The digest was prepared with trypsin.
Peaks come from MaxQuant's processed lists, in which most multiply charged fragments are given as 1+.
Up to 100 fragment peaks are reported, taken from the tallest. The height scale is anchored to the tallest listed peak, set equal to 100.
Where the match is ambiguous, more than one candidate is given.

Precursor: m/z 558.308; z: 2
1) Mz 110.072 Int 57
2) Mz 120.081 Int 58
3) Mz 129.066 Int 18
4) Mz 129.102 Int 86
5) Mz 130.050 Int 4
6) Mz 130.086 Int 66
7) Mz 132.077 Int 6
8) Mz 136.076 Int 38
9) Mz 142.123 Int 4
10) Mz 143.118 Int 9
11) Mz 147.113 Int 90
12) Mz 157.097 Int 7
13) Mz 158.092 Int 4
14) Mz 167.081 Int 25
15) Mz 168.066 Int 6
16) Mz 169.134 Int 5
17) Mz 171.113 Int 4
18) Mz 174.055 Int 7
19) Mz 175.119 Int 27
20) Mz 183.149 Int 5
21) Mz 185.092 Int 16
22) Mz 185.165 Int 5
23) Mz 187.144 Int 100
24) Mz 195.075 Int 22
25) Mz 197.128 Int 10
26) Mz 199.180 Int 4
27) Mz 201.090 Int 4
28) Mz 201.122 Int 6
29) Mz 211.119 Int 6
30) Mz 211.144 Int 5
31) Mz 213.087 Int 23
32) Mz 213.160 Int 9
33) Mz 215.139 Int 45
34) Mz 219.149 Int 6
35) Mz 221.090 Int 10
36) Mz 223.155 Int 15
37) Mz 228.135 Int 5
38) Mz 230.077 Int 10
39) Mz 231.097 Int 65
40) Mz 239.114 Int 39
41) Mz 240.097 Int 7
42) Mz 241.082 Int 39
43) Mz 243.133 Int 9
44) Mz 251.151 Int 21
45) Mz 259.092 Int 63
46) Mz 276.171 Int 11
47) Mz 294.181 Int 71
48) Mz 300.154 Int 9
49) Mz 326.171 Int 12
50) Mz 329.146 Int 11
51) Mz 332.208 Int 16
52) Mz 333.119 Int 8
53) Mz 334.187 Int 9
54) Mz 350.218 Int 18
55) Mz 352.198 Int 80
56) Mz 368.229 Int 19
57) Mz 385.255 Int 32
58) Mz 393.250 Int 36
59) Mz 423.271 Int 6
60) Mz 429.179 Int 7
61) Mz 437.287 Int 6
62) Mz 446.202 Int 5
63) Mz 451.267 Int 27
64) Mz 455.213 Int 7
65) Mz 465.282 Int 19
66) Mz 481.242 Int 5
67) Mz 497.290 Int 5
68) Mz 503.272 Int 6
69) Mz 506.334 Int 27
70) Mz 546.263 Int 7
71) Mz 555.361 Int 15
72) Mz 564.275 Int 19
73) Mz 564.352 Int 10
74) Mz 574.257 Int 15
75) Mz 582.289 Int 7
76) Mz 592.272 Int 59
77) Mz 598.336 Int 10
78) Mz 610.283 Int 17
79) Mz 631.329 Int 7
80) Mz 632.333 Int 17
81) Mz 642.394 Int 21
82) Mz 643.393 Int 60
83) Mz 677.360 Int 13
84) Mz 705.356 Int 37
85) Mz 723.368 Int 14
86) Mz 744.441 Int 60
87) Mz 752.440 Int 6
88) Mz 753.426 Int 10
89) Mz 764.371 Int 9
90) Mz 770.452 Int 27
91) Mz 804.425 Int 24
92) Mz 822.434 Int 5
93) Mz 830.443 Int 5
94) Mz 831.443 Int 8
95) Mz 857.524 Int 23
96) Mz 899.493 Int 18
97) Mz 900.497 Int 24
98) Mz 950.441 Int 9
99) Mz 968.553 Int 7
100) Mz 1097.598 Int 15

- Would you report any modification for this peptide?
  No modifications to list.

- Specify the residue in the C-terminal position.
  K = lysine.

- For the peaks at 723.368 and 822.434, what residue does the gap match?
  The peaks are 99.066 apart, matching valine (V) with residue mass 99.068.

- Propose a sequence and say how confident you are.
  EEITHIVFK
Assignment confidence: 0.99
Competing matches: none

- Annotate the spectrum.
  imm(H) = 110.072, imm(F) = 120.081, y1-H2O = 129.102, y1-NH3 = 130.086, y1 = 147.113, int. IV-CO = 185.165, int. IT-CO = 187.144, int. IT-H2O = 197.128, int. TH-CO = 211.119, int. IV = 213.160, int. IT = 215.139, int. HI-CO = 223.155, a2 = 231.097, int. TH = 239.114, b2-H2O = 241.082, int. EI = 243.133, int. HI = 251.151, b2 = 259.092, y2-H2O = 276.171, y2 = 294.181, int. ITH-H2O = 334.187, int. HIV = 350.218, int. ITH = 352.198, y3 = 393.250, int. THIV = 451.267, b4-H2O = 455.213, int. ITHI = 465.282, int. EITH = 481.242, int. HIVF = 497.290, y4 = 506.334, a5 = 582.289, b5-H2O = 592.272, b5 = 610.283, y5 = 643.393, b6-H2O = 705.356, b6 = 723.368, y6 = 744.441, b7-H2O = 804.425, b7 = 822.434, y7 = 857.524, y8-H2O = 968.553

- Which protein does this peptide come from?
  SFRICE_006695 (SFRICE_006695, A0A2H1WRJ8, Spodoptera frugiperda), residues 436 to 444; number of other genes with the same peptide: 1.

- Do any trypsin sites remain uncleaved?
  There are none.